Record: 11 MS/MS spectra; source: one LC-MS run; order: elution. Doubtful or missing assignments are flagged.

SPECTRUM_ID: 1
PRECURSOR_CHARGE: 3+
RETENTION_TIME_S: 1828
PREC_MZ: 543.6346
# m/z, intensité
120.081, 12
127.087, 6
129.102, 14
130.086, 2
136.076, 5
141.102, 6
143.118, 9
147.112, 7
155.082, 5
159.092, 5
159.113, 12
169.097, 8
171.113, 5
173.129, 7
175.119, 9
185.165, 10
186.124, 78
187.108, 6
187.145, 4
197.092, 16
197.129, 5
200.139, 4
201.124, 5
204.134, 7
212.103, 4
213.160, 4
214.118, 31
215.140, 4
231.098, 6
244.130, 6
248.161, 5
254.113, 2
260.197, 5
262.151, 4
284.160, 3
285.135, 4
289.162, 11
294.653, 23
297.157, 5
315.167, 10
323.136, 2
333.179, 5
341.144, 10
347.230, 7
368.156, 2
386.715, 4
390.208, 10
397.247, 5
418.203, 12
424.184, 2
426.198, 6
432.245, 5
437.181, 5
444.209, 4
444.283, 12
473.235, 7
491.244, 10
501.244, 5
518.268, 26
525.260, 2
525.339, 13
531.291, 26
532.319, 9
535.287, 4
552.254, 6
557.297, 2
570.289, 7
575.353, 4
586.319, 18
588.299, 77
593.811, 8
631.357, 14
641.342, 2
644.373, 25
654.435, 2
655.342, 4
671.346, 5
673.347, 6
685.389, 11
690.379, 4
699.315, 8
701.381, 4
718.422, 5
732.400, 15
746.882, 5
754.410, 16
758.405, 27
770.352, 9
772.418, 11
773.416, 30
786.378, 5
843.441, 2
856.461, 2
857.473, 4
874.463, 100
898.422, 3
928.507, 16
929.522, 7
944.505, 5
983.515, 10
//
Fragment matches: y1 147.11, y2 248.16, y5 491.24, y6 588.30, y6²⁺ 294.65, y7 701.38, y8 758.41, y9 857.47, y10 944.51, b5 473.24, b6 586.32, b7 685.39, b8 772.42, b8²⁺ 386.72, b10 928.51, y1-H2O 129.10, y1-NH3 130.09, y6-H2O 570.29, b8-H2O 754.41, internal PGG 212.10, internal SVG 244.13, internal KGD(+14.02) 315.17, internal PGGE 341.14
Top hit: GTKGD(+14.02)LVSVGLPGGETK, 50%; alternatively GTK(+14.02)GDLVSVGLPGGETK, 30%; alternatively other, 20%
The site of the modification is ambiguous.

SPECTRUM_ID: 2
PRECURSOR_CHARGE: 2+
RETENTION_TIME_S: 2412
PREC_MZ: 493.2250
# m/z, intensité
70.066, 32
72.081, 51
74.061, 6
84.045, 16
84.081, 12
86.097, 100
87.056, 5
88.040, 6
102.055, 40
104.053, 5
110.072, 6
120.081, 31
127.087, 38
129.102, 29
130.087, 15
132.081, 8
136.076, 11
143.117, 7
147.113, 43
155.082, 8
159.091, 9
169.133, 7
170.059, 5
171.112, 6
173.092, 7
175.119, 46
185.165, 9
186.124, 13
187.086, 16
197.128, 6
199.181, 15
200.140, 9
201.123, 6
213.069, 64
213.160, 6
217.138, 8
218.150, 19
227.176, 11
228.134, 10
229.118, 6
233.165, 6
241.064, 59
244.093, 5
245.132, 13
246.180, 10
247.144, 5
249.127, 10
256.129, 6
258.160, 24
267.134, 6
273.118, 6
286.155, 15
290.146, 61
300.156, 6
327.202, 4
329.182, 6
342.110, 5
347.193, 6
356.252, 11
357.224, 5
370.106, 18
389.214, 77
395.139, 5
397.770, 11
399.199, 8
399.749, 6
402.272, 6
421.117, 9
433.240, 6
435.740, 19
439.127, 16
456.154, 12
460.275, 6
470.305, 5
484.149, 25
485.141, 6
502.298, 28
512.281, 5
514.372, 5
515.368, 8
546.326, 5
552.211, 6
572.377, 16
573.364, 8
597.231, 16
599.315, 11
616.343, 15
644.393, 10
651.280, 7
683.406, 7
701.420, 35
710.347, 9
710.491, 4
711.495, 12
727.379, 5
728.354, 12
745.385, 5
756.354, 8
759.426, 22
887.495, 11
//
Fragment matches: y1 175.12, y2 290.15, y3 389.21, y4 502.30, y5 616.34, y6 745.39, b2 241.06, b3 370.11, b4 484.15, b5 597.23, y2-NH3 273.12, y5-NH3 599.32, y6-H2O 727.38, y6-NH3 728.35, a2 213.07, a3 342.11, a4 456.15, internal LV-CO 185.17, internal NL-CO 200.14, internal LV 213.16, internal NL 228.13, internal EN 244.09, internal NLV 327.20, P immonium 70.07, V immonium 72.08, E-H2O immonium 84.05, L/I immonium 86.10, N immonium 87.06, D immonium 88.04, E immonium 102.06
Top hit: C(+39.99)PENLVDR, 75%; alternatively other, 25%

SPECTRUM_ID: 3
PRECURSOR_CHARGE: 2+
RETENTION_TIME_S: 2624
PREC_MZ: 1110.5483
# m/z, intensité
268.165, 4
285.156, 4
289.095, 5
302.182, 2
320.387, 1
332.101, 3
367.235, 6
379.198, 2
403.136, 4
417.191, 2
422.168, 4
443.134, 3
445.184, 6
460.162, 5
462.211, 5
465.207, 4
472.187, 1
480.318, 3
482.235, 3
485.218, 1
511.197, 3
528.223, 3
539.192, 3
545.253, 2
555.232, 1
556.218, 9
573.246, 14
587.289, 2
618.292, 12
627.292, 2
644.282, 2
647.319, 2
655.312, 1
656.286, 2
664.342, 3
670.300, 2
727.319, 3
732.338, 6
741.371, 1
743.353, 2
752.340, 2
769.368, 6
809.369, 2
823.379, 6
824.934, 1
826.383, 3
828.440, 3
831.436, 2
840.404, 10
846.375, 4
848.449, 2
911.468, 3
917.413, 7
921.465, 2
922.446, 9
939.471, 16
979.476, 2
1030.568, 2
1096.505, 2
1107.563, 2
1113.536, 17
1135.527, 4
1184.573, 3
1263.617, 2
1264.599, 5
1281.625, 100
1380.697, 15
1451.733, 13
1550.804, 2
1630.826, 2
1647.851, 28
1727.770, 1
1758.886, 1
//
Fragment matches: y3 422.17, y5 618.29, y6 732.34, y7 846.38, y8 917.41, y10 1113.54, y11 1184.57, y12 1281.63, y13 1380.70, y14 1451.73, y15 1550.80, y16 1647.85, b3 285.16, b4 445.18, b5 573.25, b6 670.30, b7 769.37, b8 840.40, b9 939.47, b11 1107.56, y10-NH3 1096.51, y12-H2O 1263.62, y12-NH3 1264.60, y16-NH3 1630.83, y17-NH3 1758.89, b5-H2O 555.23, b5-NH3 556.22, b7-NH3 752.34, b8-NH3 823.38, b9-H2O 921.47, b9-NH3 922.45, a4 417.19, a5 545.25, a7 741.37, internal PVA 268.17, internal C(+57.02)Q 289.10, internal GNC(+57.02) 332.10, internal PVAV 367.24, internal GNC(+57.02)Q 460.16, internal PVC(+57.02)D 472.19, internal C(+57.02)QPV 485.22
Top hit: IGNC(+57.02)QPVAVPAPVANNPVC(+57.02)DK, 75%; alternatively other, 25%

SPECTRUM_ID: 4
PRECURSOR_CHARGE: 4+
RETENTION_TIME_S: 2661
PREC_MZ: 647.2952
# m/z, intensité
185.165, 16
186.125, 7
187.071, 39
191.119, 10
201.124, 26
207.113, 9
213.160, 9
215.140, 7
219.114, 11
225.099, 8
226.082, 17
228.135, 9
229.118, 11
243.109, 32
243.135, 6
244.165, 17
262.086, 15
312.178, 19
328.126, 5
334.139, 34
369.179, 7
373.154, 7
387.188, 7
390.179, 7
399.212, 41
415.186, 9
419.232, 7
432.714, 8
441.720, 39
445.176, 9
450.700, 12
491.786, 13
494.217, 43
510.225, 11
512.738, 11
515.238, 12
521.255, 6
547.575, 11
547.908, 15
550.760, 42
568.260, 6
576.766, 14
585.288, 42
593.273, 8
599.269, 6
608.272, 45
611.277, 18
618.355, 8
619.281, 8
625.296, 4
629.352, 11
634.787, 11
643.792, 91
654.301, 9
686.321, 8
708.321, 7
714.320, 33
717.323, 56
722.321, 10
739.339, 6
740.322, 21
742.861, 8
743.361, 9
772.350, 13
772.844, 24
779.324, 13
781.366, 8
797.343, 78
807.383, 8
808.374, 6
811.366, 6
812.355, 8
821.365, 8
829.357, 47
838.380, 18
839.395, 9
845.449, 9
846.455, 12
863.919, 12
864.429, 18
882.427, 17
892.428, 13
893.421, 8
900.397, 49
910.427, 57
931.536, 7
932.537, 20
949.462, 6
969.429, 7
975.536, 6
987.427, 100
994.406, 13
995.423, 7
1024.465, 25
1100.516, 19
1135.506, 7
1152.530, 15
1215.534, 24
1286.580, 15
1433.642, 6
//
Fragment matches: y2 312.18, y3 399.21, y4 585.29, y6 829.36, y6²⁺ 415.19, y7 900.40, y7²⁺ 450.70, y8 987.43, y8²⁺ 494.22, y9 1100.52, y9²⁺ 550.76, y10 1215.53, y10²⁺ 608.27, y11 1286.58, y11²⁺ 643.79, y12 1433.64, y12²⁺ 717.32, y14²⁺ 838.38, b2 187.07, b5 510.23, b6 611.28, b7 740.32, b8 797.34, b9 910.43, b10 1024.47, b10²⁺ 512.74, b11 1152.53, b11²⁺ 576.77, y4-NH3 568.26, y8-H2O 969.43, y10-H2O²⁺ 599.27, y11-H2O²⁺ 634.79, y12-H2O²⁺ 708.32, y13-H2O²⁺ 772.35, y13-NH3²⁺ 772.84, b6-H2O 593.27, b8-H2O 779.32, b11-NH3 1135.51, a9 882.43, internal FA-CO 191.12, internal LS 201.12, internal FA 219.11, internal SH 225.10, internal IN 228.14, internal EV 229.12, internal NQ 243.11, internal FAD 334.14, internal ADLS 387.19, internal NQF 390.18
Top hit: GEVSHTEGINQFADLSADEWSHR picked at isotope +1, 99%

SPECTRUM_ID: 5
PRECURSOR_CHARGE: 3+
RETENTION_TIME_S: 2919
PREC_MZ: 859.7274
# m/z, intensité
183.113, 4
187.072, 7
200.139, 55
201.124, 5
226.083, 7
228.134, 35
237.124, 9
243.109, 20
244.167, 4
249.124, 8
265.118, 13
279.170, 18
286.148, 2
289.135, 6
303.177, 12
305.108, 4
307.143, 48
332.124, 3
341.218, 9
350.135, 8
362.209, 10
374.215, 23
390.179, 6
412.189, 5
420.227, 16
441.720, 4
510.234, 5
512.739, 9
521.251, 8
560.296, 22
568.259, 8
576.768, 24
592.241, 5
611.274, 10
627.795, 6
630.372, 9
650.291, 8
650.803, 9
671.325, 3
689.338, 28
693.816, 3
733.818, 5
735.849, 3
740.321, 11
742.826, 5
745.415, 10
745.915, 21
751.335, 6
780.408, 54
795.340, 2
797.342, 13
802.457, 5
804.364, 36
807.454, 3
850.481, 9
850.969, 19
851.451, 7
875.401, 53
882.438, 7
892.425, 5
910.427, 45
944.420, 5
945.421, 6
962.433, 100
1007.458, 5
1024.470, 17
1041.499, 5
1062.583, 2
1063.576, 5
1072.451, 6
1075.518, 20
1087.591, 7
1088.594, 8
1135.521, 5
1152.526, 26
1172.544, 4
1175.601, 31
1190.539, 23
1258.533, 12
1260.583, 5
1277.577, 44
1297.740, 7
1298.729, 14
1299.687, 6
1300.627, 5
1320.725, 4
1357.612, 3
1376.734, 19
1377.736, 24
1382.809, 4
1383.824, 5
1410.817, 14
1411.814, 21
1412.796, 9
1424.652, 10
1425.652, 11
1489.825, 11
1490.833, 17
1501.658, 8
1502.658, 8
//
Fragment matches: y2 303.18, y3 374.22, y4 560.30, y5 689.34, y6 804.36, y7 875.40, y8 962.43, y9 1075.52, y10 1190.54, y11 1277.58, y12 1424.65, b2 187.07, b5 510.23, b6 611.27, b7 740.32, b8 797.34, b9 910.43, b10 1024.47, b10²⁺ 512.74, b11 1152.53, b11²⁺ 576.77, b13²⁺ 693.82, b14 1501.66, b14²⁺ 751.34, b18²⁺ 944.42, y2-NH3 286.15, y5-H2O 671.33, y10-H2O 1172.54, b11-NH3²⁺ 568.26, a9 882.44, internal LS-H2O 183.11, internal IN-CO 200.14, internal LS 201.12, internal IN 228.13, internal NQ 243.11, internal FSD-H2O 332.12, internal FSD 350.14, internal NQF 390.18, y12 isotope 1425.65, b14 isotope 1502.66
Top hit: GEVSHTEGINQFSDLSADEWAQR picked at isotope +1, 99%

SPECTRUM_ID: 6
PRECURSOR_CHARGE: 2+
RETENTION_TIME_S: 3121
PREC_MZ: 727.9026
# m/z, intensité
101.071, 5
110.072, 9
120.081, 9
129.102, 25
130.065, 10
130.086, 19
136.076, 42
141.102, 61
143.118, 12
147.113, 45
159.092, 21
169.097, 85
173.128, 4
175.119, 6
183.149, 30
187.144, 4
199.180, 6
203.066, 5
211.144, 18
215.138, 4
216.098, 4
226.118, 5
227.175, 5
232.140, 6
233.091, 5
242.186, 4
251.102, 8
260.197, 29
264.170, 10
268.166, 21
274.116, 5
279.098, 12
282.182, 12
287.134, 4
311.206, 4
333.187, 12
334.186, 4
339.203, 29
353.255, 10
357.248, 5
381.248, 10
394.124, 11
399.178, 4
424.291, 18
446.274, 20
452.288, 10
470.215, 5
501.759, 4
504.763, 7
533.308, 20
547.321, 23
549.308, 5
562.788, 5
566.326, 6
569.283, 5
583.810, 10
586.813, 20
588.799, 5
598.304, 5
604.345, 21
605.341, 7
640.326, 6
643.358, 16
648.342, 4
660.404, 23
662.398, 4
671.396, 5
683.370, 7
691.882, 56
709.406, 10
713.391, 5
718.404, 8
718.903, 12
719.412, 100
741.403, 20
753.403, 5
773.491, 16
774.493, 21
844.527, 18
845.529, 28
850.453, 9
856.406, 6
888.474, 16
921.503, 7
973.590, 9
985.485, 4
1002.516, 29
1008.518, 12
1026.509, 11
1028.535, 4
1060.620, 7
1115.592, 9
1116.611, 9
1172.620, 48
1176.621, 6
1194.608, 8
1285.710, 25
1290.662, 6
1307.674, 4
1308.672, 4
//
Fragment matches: y1 147.11, y2 260.20, y3 446.27, y4 533.31, y5 604.35, y6 741.40, y7 888.47, y8 1002.52, y8²⁺ 501.76, y9 1115.59, y10 1172.62, y10²⁺ 586.81, y11 1285.71, y11²⁺ 643.36, y12²⁺ 691.88, b2 169.10, b3 282.18, b4 339.20, b5 452.29, b6 566.33, b7 713.39, b8 850.45, b9 921.50, b10 1008.52, b10²⁺ 504.76, b11 1194.61, b12 1307.67, y1-H2O 129.10, y1-NH3 130.09, y2-H2O 242.19, y8-NH3 985.49, y12-NH3²⁺ 683.37, b3-H2O 264.17, b6-NH3 549.31, b11-H2O²⁺ 588.80, b12-NH3 1290.66, a2 141.10, a4 311.21, a5 424.29, precursor-H2O²⁺ 718.40, internal PL-CO 183.15, internal PL 211.14, internal PLG 268.17, internal SW 274.12, internal PLGL 381.25, internal NFH 399.18, internal NFHA 470.22, H immonium 110.07, F immonium 120.08, W immonium 159.09, precursor-H2O²⁺ isotope 718.90, b12 isotope 1308.67
Top hit: APLGLNFHASWLK picked at isotope +1, 99%

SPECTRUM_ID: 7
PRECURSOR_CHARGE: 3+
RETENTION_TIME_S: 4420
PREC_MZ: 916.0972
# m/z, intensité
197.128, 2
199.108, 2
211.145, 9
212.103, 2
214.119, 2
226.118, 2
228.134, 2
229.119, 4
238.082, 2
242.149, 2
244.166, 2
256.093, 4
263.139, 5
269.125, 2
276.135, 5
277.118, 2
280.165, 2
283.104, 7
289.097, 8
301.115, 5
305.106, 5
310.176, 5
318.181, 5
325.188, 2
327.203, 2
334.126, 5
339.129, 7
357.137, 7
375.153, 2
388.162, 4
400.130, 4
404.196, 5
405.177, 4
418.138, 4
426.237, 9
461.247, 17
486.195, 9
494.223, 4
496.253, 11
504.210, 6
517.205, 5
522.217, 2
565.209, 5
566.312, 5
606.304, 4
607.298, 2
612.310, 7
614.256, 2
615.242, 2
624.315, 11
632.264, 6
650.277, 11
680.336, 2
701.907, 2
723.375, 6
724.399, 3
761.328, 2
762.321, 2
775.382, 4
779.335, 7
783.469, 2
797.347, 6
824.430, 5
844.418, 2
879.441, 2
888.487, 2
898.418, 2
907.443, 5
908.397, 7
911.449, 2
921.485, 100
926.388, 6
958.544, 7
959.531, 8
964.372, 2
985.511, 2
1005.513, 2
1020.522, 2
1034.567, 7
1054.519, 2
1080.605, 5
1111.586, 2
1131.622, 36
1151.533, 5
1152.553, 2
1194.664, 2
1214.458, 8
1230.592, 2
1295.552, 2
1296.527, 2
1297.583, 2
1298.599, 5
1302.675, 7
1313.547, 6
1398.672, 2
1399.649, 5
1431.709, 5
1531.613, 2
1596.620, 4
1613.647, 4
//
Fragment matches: y2 310.18, y3 496.25, y4 624.32, y5 723.38, y6 824.43, y7 921.49, y7²⁺ 461.25, y8 1034.57, y9 1131.62, y9²⁺ 566.31, y11 1302.68, y12 1431.71, b4 375.15, b5 522.22, b6 650.28, b7 797.35, b8 926.39, b10 1214.46, b11 1313.55, b14 1613.65, y4-H2O 606.30, y4-NH3 607.30, b3-H2O 256.09, b4-H2O 357.14, b5-H2O 504.21, b6-H2O 632.26, b7-H2O 779.34, b11-H2O 1295.55, b11-NH3 1296.53, b14-NH3 1596.62, a5 494.22, internal PT 199.11, internal PL 211.15, internal NP 212.10, internal QV 228.13, internal VE 229.12, internal GNP 269.13, internal FQ 276.14, internal FE 277.12, internal EGN-H2O 283.10, internal C(+57.02)Q 289.10, internal EGN 301.12, internal NPL 325.19, internal C(+57.02)QV 388.16, internal EC(+57.02)Q-H2O 400.13, internal QFE 405.18, internal EC(+57.02)Q 418.14, internal PTVQ 426.24, internal EC(+57.02)QV 517.21, internal QFEC(+57.02) 565.21, internal PTVQW 612.31, internal PTVQWY 775.38
Top hit: EGSTFQFEC(+57.02)QVEGNPLPTVQWYK picked at isotope +2, 99%

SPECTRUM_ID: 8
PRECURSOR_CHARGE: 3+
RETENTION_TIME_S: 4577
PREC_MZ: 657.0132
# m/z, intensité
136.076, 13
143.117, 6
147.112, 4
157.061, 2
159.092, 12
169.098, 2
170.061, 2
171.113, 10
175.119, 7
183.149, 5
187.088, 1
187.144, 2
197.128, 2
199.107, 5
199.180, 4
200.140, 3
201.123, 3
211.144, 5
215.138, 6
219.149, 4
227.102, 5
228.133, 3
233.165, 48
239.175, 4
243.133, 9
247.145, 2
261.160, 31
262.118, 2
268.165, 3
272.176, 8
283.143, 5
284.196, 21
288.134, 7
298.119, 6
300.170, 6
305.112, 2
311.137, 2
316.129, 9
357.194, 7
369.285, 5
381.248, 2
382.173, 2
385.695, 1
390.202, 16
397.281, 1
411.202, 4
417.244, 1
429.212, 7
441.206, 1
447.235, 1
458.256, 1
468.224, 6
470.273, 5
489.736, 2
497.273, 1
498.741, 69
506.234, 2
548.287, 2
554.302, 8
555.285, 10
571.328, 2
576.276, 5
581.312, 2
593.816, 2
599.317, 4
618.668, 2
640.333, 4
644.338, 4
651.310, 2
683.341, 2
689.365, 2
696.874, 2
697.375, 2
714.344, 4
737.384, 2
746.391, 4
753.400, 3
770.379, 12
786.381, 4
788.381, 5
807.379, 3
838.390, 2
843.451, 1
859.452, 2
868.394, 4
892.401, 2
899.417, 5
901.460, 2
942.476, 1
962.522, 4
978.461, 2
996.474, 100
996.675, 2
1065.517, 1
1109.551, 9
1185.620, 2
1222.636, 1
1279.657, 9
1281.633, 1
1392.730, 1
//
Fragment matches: y1 175.12, y3 417.24, y4 554.30, y5 683.34, y6 770.38, y6²⁺ 385.70, y7 899.42, y8 996.47, y8²⁺ 498.74, y9 1109.55, y9²⁺ 555.29, y10 1222.64, y11 1279.66, y11²⁺ 640.33, y12 1392.73, y12²⁺ 696.87, b2 261.16, b3 390.20, b4 576.28, b5 689.37, b6 746.39, y7-H2O²⁺ 441.21, y8-H2O 978.46, y8-H2O²⁺ 489.74, a2 233.17, a4 548.29, internal LG-CO 143.12, internal LG 171.11, internal IP-CO 183.15, internal PE-CO 199.11, internal IP 211.14, internal LE-CO 215.14, internal PE 227.10, internal LE 243.13, internal WL-CO 272.18, internal LGL 284.20, internal EW-CO 288.13, internal EW-H2O 298.12, internal WL 300.17, internal EW 316.13, internal WLG 357.19, internal GLIP 381.25, internal LGLI 397.28, internal LEW-H2O 411.20, internal LEW 429.21, internal WLGL 470.27, W immonium 159.09, y12²⁺ isotope 697.38
Top hit: FLEWLGLIPESEHLER picked at isotope +1, 99%

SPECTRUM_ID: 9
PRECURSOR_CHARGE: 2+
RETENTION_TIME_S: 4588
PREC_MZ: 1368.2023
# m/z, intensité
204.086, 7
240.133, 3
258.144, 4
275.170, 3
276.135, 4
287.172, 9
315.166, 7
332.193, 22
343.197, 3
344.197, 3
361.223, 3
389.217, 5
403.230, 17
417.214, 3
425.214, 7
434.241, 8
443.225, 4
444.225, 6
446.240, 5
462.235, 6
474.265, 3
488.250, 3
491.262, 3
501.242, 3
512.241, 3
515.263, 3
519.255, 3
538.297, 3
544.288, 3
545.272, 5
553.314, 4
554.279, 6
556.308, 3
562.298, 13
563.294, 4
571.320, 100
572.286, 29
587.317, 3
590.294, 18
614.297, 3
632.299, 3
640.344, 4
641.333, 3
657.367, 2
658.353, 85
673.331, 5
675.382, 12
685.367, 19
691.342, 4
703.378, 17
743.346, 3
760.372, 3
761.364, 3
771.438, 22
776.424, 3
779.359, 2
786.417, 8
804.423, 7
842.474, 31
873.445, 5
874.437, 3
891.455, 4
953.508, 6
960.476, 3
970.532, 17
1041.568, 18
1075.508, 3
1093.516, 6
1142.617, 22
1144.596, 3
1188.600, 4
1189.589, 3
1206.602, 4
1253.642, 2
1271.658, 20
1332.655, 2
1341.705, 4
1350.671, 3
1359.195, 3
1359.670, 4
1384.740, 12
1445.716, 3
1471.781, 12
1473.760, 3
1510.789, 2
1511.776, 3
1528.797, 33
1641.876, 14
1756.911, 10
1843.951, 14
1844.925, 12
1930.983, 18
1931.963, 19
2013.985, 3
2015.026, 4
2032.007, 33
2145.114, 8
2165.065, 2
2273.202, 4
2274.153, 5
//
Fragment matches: y2 275.17, y3 332.19, y4 403.23, y5 474.27, y6 571.32, y7 658.35, y8 771.44, y9 842.47, y10 970.53, y11 1041.57, y12 1142.62, y13 1271.66, y14 1384.74, y15 1471.78, y16 1528.80, y17 1641.88, y18 1756.91, y19 1843.95, y20 1930.98, y21 2032.01, y22 2145.11, b4 315.17, b5 462.24, b6 519.26, b7 590.29, b8 703.38, b9 804.42, b10 891.46, b12 1093.52, b13 1206.60, y2-NH3 258.14, y7-H2O 640.34, y7-NH3 641.33, y10-NH3 953.51, y13-H2O 1253.64, y16-H2O 1510.79, y16-NH3 1511.78, b5-H2O 444.23, b6-H2O 501.24, b7-H2O 572.29, b8-H2O 685.37, b9-H2O 786.42, b10-H2O 873.45, b11-H2O 960.48, b12-H2O 1075.51, b13-H2O 1188.60, b15-H2O 1332.66, b16-H2O 1445.72, a4 287.17, a5 434.24, a6 491.26, a7 562.30, a8 675.38, precursor-NH3²⁺ 1359.20, internal PAA 240.13, internal FGA 276.14, internal GAIT 343.20, internal LFGA 389.22, internal PAAGQ 425.21
Top hit: GSGLFGAITSSDLGSLETAQALSPAAGQK picked at isotope +1, 99%

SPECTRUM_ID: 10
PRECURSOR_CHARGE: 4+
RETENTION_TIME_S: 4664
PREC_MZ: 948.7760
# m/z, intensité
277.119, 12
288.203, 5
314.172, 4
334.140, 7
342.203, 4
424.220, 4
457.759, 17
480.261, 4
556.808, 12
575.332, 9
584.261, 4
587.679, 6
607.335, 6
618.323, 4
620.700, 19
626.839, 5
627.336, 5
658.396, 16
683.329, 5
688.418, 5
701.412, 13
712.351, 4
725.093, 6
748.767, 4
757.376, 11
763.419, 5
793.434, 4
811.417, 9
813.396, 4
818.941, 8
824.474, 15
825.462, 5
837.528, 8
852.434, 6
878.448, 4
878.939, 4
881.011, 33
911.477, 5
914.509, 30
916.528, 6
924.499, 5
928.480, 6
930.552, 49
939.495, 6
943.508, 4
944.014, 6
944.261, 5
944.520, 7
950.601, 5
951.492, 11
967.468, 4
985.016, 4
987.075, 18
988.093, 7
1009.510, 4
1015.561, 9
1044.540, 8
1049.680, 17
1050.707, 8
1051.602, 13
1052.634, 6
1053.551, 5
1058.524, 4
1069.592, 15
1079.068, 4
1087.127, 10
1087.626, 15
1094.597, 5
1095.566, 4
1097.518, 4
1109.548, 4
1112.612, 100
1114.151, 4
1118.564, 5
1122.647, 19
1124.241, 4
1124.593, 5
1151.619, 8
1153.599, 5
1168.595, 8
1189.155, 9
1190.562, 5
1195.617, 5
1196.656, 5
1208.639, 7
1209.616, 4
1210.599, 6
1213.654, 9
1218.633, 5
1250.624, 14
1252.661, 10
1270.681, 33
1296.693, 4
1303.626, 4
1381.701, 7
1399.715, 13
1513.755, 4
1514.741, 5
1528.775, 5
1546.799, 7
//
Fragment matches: y2 288.20, y4 575.33, y5 688.42, y7 914.51, y7²⁺ 457.76, y8 1015.56, y9 1112.61, y9²⁺ 556.81, y10 1213.65, y10²⁺ 607.34, y11 1270.68, y12 1399.72, y13 1546.80, b8 837.53, b9 950.60, b10 1049.68, b15²⁺ 824.47, b16²⁺ 881.01, b16³⁺ 587.68, b17²⁺ 930.55, b17³⁺ 620.70, b18²⁺ 987.08, b18³⁺ 658.40, b19²⁺ 1051.60, b19³⁺ 701.41, b20²⁺ 1087.13, b20³⁺ 725.09, b21²⁺ 1122.65, b21³⁺ 748.77, y9-H2O 1094.60, y11-H2O 1252.66, y11-H2O²⁺ 626.84, y11-NH3²⁺ 627.34, y12-H2O 1381.70, y13-H2O 1528.78, b21-NH3²⁺ 1114.15, precursor-NH3⁴⁺ 944.01, internal FE 277.12, internal LEA 314.17, internal FEG 334.14, internal EIV 342.20, internal PDEEI 584.26, internal PDEEIV 683.33, precursor-NH3⁴⁺ isotope 944.26, precursor-NH3⁴⁺ 2nd isotope 944.52, b20²⁺ isotope 1087.63
Top hit: ITKPVQAVLVKPDEEIVLEAAFEGTPTPEITWLR picked at isotope +2, 99%

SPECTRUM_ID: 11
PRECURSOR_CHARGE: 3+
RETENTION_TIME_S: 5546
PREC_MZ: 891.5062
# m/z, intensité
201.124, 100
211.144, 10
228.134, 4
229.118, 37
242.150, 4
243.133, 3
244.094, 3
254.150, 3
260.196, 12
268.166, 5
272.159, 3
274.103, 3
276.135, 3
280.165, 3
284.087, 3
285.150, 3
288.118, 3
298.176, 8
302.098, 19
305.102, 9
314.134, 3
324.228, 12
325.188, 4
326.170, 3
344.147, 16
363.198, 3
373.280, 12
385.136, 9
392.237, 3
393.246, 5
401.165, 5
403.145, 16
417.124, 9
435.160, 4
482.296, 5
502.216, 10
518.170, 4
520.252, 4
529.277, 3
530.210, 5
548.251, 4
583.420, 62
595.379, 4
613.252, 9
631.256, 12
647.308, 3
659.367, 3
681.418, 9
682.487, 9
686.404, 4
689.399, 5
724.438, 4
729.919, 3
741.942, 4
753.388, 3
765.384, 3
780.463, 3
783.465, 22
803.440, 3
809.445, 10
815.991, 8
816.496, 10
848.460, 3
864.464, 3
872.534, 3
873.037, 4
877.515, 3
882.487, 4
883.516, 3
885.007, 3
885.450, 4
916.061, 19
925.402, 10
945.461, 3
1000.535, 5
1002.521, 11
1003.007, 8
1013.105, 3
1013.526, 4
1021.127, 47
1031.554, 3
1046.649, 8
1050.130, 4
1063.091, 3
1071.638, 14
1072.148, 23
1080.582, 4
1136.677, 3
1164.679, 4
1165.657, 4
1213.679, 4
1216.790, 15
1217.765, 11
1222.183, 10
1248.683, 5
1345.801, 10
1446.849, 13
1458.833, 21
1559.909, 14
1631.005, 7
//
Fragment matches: y2 260.20, y3 373.28, y5 583.42, y6 682.49, y11 1216.79, y12 1345.80, y13 1446.85, y15 1631.01, y15²⁺ 815.99, y16²⁺ 872.53, y17²⁺ 916.06, y19²⁺ 1021.13, y20²⁺ 1071.64, y22²⁺ 1164.68, y23²⁺ 1222.18, b2 229.12, b3 344.15, b4 401.17, b5 530.21, b6 631.26, y23-NH3²⁺ 1213.68, b6-H2O 613.25, a2 201.12, a5 502.22, internal PI 211.14, internal LN 228.13, internal SLA-H2O 254.15, internal SLA 272.16, internal PIS-H2O 280.17, internal DGE-H2O 284.09, internal GET 288.12, internal PIS 298.18, internal DGE 302.10, internal PIL 324.23, internal DGET 403.15, internal PISLA 482.30, internal PISLAL 595.38, y15²⁺ isotope 816.50, y16²⁺ isotope 873.04, y20²⁺ isotope 1072.15
Top hit: DIDGETPISLALTEGLNHLVPILIK picked at isotope +1, 99%

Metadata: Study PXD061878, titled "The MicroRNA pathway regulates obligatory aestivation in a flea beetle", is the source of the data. Species of origin: Psylliodes chrysocephalus. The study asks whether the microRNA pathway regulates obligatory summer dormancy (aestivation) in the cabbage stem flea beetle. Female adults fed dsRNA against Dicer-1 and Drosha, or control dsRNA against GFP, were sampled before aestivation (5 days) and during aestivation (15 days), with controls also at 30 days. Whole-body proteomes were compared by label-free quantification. Sample details: material: whole body, adult females (pool of 4). Protein digestion was performed with trypsin. Tandem mass spectra were obtained on Q Exactive by means of HCD fragmentation.